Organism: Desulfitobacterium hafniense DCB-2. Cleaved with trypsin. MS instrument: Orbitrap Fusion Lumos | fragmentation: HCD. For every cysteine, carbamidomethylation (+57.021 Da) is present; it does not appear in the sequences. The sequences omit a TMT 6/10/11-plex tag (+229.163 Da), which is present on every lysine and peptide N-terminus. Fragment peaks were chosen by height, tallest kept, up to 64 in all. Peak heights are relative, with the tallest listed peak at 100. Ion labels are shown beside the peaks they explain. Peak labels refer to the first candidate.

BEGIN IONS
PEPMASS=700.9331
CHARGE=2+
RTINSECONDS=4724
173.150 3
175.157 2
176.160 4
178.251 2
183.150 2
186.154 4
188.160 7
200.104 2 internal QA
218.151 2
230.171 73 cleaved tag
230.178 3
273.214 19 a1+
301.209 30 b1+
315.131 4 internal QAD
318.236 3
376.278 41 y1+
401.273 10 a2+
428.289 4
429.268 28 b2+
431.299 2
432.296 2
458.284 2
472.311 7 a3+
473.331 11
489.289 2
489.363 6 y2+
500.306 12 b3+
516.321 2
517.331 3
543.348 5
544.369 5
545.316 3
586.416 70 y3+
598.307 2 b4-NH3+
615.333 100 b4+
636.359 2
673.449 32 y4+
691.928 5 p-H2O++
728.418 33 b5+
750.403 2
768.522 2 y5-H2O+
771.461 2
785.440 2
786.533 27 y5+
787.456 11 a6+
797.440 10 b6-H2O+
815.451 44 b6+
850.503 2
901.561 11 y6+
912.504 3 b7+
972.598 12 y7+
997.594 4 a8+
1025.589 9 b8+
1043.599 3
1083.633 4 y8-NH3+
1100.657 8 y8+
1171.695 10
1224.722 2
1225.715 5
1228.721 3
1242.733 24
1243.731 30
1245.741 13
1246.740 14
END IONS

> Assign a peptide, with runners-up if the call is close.
AQADLSPLK
Confidence in the match: 99%
Next best: -

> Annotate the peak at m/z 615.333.
The ion observed at m/z 615.333 is b4+. It represents the first 4 residues (AQAD), charge 1+.